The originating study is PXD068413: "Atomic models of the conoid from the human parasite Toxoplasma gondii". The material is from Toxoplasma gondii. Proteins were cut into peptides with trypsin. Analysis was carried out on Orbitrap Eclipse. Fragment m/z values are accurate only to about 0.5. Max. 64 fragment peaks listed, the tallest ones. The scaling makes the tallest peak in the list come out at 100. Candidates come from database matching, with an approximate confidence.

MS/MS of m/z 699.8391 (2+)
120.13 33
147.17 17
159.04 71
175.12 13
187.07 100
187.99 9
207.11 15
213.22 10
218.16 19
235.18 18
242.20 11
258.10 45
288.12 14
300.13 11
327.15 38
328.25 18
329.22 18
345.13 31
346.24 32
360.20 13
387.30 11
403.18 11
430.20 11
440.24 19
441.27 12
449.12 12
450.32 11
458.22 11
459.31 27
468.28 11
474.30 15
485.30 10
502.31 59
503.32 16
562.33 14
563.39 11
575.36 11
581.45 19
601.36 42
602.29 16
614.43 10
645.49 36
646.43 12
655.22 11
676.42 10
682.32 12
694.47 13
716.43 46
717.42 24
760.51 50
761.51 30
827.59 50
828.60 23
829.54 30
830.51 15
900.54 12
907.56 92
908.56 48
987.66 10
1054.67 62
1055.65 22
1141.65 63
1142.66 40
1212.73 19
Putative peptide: DAASFFDWLQAK 99%
Mods: none
Chemical formula: C66H91N15O19
Monoisotopic mass: 1397.6616 Da
Matched intensity: 52%
Protein's organism: Toxoplasma gondii
Precursor neutral mass: 1397.664 Da
Order not fixed by the main ion series: D1-A2
What each peak is: immonium F = 120.13, y1 = 147.17, b2 = 187.07, y2 = 218.16, b3 = 258.10, b4-H2O = 327.15, y3-NH3 = 329.22, b4 = 345.13, y3 = 346.24, y4 = 459.31, b5-H2O = 474.30, y5 = 645.49, y5 isotope = 646.43, y6 = 760.51, y6 isotope = 761.51, y7 = 907.56, y7 isotope = 908.56, y8 = 1054.67, y8 isotope = 1055.65, y9 = 1141.65, y9 isotope = 1142.66, y10 = 1212.73